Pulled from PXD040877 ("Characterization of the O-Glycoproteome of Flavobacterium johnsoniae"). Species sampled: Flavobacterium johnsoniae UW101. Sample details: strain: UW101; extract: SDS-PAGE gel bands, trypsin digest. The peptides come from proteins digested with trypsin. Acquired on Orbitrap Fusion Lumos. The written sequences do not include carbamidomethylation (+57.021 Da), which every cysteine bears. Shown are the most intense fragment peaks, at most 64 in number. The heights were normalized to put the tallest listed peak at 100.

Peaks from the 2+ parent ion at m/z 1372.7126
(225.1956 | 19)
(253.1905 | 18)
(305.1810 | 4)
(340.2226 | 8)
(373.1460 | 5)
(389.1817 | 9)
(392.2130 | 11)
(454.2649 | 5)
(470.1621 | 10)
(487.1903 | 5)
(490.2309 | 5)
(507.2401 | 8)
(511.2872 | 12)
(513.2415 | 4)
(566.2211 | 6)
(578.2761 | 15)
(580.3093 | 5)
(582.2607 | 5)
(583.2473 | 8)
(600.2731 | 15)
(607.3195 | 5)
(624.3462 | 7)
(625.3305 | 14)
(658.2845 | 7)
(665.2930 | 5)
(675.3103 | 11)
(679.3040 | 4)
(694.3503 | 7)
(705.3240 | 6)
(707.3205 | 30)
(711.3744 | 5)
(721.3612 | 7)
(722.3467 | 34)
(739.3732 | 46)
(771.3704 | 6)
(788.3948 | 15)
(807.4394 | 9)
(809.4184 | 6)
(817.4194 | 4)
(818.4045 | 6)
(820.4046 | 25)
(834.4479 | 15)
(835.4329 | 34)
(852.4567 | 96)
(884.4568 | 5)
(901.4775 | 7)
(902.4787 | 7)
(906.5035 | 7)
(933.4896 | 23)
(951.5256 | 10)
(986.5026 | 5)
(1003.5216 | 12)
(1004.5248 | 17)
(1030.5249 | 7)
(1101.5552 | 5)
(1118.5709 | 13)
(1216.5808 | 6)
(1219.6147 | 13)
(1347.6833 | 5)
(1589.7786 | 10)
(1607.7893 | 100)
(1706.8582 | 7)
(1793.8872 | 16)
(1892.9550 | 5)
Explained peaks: y15 = 1607.7893; b8 = 852.4567; b7 = 739.3732; b7-NH3 = 722.3467; b8-NH3 = 835.4329; y7 = 707.3205; y8 = 820.4046; y9 = 933.4896; a2 = 225.1956; b2 = 253.1905; y10 = 1004.5248; y17 = 1793.8872; b8-H2O = 834.4479; y6 = 578.2761; b6 = 625.3305; y11 = 1118.5709; y12 = 1219.6147; b5 = 511.2872; y19²⁺ = 1003.5216; y4 = 392.2130; internal PYQTNA = 675.3103; b9 = 951.5256; y15-H2O = 1589.7786; internal PYQ = 389.1817; y5 = 507.2401; b3 = 340.2226; y16 = 1706.8582; b7-H2O = 721.3612; internal SNGN = 373.1460; internal PYQT = 490.2309; b4 = 454.2649; a7 = 711.3744; y18 = 1892.9550; y13 = 1347.6833; b6-H2O = 607.3195; y3 = 305.1810
Rank 1: [+26.0157]-ILSNGNNLVSVPYQTNALIEADSTGK
Posterior probability: 85%
Close rivals: nothing close
Error: +2.8 ppm; Intensity explained: 78%; Protein: Trimeric autotransporter adhesin (Fjoh_2050, A5FI90); Location: 296-321; Species: Flavobacterium johnsoniae